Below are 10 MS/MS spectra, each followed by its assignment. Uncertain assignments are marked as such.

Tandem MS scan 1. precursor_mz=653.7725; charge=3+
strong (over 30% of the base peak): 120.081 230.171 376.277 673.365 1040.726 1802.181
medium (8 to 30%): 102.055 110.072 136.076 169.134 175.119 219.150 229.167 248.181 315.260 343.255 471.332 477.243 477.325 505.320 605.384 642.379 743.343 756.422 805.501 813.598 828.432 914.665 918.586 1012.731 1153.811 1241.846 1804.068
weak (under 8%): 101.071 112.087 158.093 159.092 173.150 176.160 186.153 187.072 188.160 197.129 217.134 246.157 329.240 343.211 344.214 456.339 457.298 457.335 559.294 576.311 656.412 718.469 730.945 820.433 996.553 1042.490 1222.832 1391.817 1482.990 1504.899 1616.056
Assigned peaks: y1+ +K(+229.16) at 376.277 | y2+ +T at 477.325 | y3+ +Q at 605.384 | y4+ +L at 718.469 | y5+ +S at 805.501 | y6+ +I at 918.586 | y10+ at 1616.056 | b1+ +(+229.16)-I at 343.255 | b2+ +L at 456.339 | b3+ +K(+229.16) at 813.598 | b4++ +Q at 471.332 | b5+ +V at 1040.726 | b6+ +I at 1153.811 | b7-H2O+ at 1222.832 | a1+ at 315.260 | a5+ at 1012.731 | immonium Q at 101.071 | whole tag at 230.171
Best hit: (+229.16)-ILK(+229.16)QVISLQTK(+229.16) with an M+1 precursor, confident, 99%
Share of listed intensity explained: 40%; Cleavages seen: 10 of 10; Order taken from the database: none

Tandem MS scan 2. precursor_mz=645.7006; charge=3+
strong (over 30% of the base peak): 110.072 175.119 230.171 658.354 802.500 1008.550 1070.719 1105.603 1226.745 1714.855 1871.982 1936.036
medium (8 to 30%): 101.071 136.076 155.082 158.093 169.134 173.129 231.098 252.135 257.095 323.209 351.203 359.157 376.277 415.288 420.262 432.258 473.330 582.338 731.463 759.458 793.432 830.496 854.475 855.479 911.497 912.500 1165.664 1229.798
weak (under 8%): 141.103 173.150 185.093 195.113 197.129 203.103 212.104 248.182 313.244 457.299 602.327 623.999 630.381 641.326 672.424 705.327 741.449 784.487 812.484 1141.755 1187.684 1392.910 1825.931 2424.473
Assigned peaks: y1+ +R at 175.119 | y4+ +GSI at 432.258 | y6+ +PE at 658.354 | y8+ +PV at 854.475 | y9+ +G at 911.497 | y10+ +P at 1008.550 | y11+ +P at 1105.603 | b5+ at 672.424 | b6+ +S at 759.458 | b7+ +A at 830.496 | y1-NH3+ at 158.093 | y6-NH3+ at 641.326 | b6-H2O+ at 741.449 | b7-H2O+ at 812.484 | a2+ at 173.129 | a6+ at 731.463 | a7+ at 802.500 | PPG internal at 252.135 | PGPV internal at 351.203 | whole tag at 230.171
Best hit: SLGK(+229.16)GSAPPGPVPEGSIR, confident, 99%
Share of listed intensity explained: 49%; Cleavages seen: 9 of 17; Order taken from the database: S1-G5, P11-V12, P13-E14, G15-I17

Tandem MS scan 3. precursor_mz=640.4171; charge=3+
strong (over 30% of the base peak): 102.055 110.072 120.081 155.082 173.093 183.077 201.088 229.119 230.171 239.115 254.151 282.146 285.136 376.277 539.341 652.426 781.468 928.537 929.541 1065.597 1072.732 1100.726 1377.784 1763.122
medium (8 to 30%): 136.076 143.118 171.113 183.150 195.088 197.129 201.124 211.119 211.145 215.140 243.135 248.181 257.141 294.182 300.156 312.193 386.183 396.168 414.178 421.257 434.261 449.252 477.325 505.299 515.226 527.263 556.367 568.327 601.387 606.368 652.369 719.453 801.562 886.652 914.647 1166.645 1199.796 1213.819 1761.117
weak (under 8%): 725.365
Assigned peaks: y1+ +K(+229.16) at 376.277 | y2+ +T at 477.325 | y3+ +E at 606.368 | y4+ +L at 719.453 | b3+ +(+229.16)-TIK(+229.16) at 801.562 | b4+ +L at 914.647 | b5+ +W at 1100.726 | b6+ +V at 1199.796 | a4+ at 886.652 | a5+ at 1072.732 | immonium E at 102.055 | whole tag at 230.171
Best hit: (+229.16)-TIK(+229.16)LWVLETK(+229.16) with an M+1 precursor, fairly confident, 90%
Share of listed intensity explained: 23%; Cleavages seen: 7 of 9; Order taken from the database: T1-K3

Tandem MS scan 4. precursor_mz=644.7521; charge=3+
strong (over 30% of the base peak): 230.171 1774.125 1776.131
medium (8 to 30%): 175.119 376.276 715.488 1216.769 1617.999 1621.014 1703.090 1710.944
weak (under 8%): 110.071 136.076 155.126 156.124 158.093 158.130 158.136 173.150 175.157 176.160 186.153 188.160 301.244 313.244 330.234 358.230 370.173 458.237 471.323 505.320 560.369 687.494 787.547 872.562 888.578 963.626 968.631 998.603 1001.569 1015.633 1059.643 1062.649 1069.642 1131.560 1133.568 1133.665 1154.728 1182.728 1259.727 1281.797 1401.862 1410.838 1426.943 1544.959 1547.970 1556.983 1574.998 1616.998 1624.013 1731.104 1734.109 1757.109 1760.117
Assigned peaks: y1+ +K(+229.16) at 376.276 | y2+ +E at 505.320 | y4+ +TK(+229.16) at 963.626 | y7+ +PGV at 1216.769 | b2+ +(+229.16)-GA at 358.230 | b3+ +K(+229.16) at 715.488 | b6+ +PGV at 968.631 | b8+ +TK(+229.16) at 1426.943 | a2+ at 330.234 | a3+ at 687.494 | whole tag at 230.171
Best hit: (+229.16)-GAK(+229.16)PGVTK(+229.16)EK(+229.16) with an M+1 precursor, leaning, 65%

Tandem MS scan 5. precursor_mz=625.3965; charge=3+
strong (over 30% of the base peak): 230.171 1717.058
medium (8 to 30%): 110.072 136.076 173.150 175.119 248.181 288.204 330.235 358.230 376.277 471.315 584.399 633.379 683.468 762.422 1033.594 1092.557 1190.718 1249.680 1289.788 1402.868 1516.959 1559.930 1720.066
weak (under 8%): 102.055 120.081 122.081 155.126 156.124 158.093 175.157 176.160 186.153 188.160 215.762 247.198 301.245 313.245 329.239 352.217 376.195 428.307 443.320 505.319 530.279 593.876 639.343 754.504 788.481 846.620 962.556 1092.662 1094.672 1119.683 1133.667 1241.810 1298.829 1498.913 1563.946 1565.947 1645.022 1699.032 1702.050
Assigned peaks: y1+ +K(+229.16) at 376.277 | y2+ +E at 505.319 | y4+ +GA at 633.379 | y5+ +E at 762.422 | y6+ +K(+229.16) at 1119.683 | y7+ +A at 1190.718 | y8+ +V at 1289.788 | y9+ +L at 1402.868 | b1+ +(+229.16)-Q at 358.230 | b2+ +L at 471.315 | b3+ +L at 584.399 | b4+ +V at 683.468 | b5+ +A at 754.504 | a1+ at 330.235 | a2+ at 443.320 | immonium E at 102.055 | whole tag at 230.171
Best hit: (+229.16)-QLLVAK(+229.16)EGAEK(+229.16) with an M+1 precursor, confident, 99%
Share of listed intensity explained: 42%; Cleavages seen: 9 of 10; Order taken from the database: G8-A9

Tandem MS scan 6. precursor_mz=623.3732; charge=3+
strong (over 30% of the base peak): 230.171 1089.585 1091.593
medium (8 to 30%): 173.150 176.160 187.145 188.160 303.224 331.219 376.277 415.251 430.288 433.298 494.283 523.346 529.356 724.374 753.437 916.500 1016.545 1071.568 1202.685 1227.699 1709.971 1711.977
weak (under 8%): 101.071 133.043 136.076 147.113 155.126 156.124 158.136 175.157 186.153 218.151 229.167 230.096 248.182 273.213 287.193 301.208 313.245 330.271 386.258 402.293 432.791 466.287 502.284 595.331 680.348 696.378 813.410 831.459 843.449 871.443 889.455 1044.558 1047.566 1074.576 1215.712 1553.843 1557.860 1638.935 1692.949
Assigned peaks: y1+ +K(+229.16) at 376.277 | b1+ +(+229.16)-A at 301.208 | b2+ +N at 415.251 | b3+ +S at 502.284 | b7+ at 1215.712 | a1+ at 273.213 | immonium Q at 101.071 | whole tag at 230.171
Best hit: (+229.16)-ANSVK(+229.16)QEFEK(+229.16) with an M+1 precursor, doubtful, 35%

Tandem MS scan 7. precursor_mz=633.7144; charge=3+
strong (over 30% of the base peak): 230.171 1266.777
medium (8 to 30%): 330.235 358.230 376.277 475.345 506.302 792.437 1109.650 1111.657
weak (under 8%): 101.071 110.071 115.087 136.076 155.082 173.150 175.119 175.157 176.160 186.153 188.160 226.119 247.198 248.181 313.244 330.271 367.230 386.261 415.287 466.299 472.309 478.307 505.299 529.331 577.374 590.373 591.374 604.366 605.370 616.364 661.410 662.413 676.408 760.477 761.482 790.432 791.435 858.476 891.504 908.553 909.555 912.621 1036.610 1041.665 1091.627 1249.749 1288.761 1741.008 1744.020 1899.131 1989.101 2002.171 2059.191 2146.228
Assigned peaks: y1+ +R at 175.119 | y6+ at 912.621 | y7+ +E at 1041.665 | b1+ +(+229.16)-H at 367.230 | b2+ +V at 466.299 | immonium H at 110.071 | immonium Y at 136.076 | whole tag at 230.171
Best hit: (+229.16)-HVYLDEPIK(+229.16)IGR with an M+1 precursor, leaning, 70%

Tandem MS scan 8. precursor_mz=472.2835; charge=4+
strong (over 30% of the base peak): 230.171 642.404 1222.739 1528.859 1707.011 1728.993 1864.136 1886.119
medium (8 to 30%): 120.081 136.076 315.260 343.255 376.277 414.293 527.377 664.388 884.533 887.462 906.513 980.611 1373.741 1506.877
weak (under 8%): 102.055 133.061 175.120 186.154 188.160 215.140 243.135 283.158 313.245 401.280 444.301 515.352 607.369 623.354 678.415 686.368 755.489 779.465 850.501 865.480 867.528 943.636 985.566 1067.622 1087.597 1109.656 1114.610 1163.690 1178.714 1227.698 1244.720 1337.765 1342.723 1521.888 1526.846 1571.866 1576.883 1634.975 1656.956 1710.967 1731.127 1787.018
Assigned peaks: y1+ +K(+229.16) at 376.277 | y5+ at 867.528 | y6+ +I at 980.611 | y7+ +E at 1109.656 | y8+ +I at 1222.739 | b1+ +(+229.16)-L at 343.255 | b2+ +A at 414.293 | b3+ +L at 527.377 | b4+ +D(+21.98) at 664.388 | b6+ +IE at 906.513 | y2-NH3+ at 515.352 | y3-NH3+ at 678.415 | y4-NH3+ at 779.465 | y5-NH3+ at 850.501 | y9-NH3+ at 1342.723 | y11-NH3+ at 1526.846 | a1+ at 315.260 | precursor+ at 1886.119 | immonium E at 102.055 | immonium Y at 136.076 | whole tag at 230.171
Best hit: (+229.16)-LALDIEIATYRK(+229.16), carrying a sodium ion in place of a proton (+21.982 Da) at an undetermined site, fairly confident, 90%

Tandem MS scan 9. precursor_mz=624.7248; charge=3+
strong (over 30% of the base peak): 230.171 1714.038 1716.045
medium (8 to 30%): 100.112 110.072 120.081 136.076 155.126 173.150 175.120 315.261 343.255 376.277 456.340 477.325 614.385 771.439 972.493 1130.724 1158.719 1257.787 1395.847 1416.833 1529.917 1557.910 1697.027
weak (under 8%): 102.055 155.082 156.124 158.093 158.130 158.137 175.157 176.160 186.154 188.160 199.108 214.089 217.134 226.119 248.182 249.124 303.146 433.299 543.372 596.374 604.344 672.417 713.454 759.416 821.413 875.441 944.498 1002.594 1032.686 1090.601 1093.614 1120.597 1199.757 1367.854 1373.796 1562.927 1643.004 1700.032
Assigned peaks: y1+ +K(+229.16) at 376.277 | y2+ +T at 477.325 | y3+ +H at 614.385 | y4+ +V at 713.454 | y6+ +K(+229.16)E at 1199.757 | b1+ +(+229.16)-L at 343.255 | b2+ +L at 456.340 | b3+ +S at 543.372 | b4+ +E at 672.417 | b6+ +K(+229.16)E at 1158.719 | b7+ +V at 1257.787 | y3-H2O+ at 596.374 | a1+ at 315.261 | a6+ at 1130.724 | immonium E at 102.055 | immonium H at 110.072 | whole tag at 230.171
Best hit: (+229.16)-LLSEK(+229.16)EVHTK(+229.16) with an M+1 precursor, confident, 99%
Share of listed intensity explained: 43%; Cleavages seen: 8 of 9; Order taken from the database: K5-E6

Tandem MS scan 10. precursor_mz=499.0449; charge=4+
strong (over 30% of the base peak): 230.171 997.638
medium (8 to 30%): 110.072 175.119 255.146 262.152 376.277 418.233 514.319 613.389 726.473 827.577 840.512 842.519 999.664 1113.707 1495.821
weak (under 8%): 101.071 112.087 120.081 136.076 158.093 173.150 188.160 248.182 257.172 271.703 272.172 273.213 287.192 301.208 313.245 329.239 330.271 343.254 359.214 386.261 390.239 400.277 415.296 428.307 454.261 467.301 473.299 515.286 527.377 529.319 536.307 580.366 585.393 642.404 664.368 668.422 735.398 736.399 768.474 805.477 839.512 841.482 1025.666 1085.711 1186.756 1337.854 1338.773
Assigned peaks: y1+ +K(+229.16) at 376.277 | y2+ +C(+57.02) at 536.307 | y3+ +Q at 664.368 | b1+ +(+229.16)-A at 301.208 | b3+ +IL at 527.377 | b4+ +D at 642.404 | b5+ +K(+229.16) at 999.664 | b6+ +N at 1113.707 | a1+ at 273.213 | a6+ at 1085.711 | immonium Q at 101.071 | whole tag at 230.171
Best hit: (+229.16)-AILDK(+229.16)NTNQC(+57.02)K(+229.16) with an M+1 precursor, fairly confident, 90%
Share of listed intensity explained: 23%; Cleavages seen: 8 of 10; Order taken from the database: T7-N8

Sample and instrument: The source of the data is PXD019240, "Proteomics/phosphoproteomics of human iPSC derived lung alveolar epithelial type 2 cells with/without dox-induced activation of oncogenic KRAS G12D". Species sampled: Homo sapiens. The protease used was trypsin. Spectra from Q Exactive HF-X. The peak lists were processed by MaxQuant, which moves fragments of known charge to their 1+ m/z.